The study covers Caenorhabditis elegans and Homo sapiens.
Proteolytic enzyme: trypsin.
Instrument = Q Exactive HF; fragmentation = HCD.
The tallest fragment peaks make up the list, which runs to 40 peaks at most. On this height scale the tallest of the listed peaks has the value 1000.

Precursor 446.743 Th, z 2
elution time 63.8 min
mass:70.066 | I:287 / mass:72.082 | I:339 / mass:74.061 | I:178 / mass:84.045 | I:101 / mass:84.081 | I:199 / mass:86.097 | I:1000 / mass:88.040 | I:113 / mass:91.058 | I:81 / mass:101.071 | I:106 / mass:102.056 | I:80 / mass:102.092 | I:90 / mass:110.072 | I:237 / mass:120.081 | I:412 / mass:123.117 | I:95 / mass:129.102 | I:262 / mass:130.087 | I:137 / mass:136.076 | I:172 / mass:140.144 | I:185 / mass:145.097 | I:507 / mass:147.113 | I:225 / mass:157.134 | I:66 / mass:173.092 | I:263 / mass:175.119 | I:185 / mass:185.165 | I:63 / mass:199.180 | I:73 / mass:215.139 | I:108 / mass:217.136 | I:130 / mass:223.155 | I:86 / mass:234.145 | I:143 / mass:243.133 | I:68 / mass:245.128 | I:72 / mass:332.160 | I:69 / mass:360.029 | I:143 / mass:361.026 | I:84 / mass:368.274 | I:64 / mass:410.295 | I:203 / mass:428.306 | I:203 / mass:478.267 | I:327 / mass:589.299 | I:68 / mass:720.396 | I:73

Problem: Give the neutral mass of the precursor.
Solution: By the relation M = (m/z − 1.00728) × 2, M is 891.471 Da.

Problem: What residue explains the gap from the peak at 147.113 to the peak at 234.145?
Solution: Observed 87.032, residue mass 87.032, matched to serine (S).

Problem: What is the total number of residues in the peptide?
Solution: A total of 8 residues.

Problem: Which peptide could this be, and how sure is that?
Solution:
#1 TALEPFSK (high)

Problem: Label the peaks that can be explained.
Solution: 147.113 -> y1 | 234.145 -> y2 | 478.267 -> y4 | 720.396 -> y6 | 173.092 -> b2 | 129.102 -> y1-H2O | 130.087 -> y1-NH3 | 589.299 -> y5-H2O | 74.061 -> a1 | 145.097 -> a2 | 215.139 -> LE-CO internal | 217.136 -> PF-CO internal | 243.133 -> LE internal | 245.128 -> PF internal | 332.160 -> PFS internal | 70.066 -> immonium P | 84.045 -> immonium E-H2O | 84.081 -> immonium K-NH3 | 86.097 -> immonium L/I | 102.056 -> immonium E | 120.081 -> immonium F

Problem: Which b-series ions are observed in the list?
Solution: b2.